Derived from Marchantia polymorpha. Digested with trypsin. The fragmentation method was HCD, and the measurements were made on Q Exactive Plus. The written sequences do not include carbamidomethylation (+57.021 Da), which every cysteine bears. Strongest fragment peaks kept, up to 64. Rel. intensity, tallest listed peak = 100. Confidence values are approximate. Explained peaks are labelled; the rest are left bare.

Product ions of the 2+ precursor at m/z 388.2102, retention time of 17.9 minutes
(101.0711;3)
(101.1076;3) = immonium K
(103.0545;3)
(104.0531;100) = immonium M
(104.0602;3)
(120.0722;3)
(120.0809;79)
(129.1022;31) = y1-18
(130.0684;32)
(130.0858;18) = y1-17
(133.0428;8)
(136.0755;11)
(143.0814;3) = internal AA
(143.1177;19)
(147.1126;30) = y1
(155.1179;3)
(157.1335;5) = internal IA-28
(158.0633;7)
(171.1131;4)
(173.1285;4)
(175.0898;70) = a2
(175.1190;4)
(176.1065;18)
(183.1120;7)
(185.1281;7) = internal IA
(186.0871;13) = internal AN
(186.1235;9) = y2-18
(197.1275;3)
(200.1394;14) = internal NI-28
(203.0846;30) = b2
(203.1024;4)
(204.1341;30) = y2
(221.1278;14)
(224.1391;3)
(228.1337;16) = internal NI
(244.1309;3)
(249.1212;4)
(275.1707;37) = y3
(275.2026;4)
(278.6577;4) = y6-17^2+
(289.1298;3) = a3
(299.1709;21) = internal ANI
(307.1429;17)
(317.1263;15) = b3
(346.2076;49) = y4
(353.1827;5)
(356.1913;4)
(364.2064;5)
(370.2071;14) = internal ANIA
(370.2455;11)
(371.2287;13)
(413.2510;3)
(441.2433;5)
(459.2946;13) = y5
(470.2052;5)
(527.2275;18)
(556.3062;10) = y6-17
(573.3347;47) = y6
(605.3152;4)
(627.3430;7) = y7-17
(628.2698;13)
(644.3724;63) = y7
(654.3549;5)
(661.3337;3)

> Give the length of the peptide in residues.
8 residues in total.

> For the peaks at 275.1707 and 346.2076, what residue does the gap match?
The distance between the peaks is 71.0369, which fits the residue mass of alanine (A), 71.0371.

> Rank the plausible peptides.
- MANIAAGK (prob. 0.99)

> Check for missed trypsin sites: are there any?
No site was missed.

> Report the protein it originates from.
T-complex protein 1 subunit delta (AXG93_2891s1650, A0A176WLU2), residues 29 to 36 (not unique: other genes encoding it, 1).

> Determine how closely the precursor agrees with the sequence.
Error in ppm: 0.0 (calculated m/z 388.2102).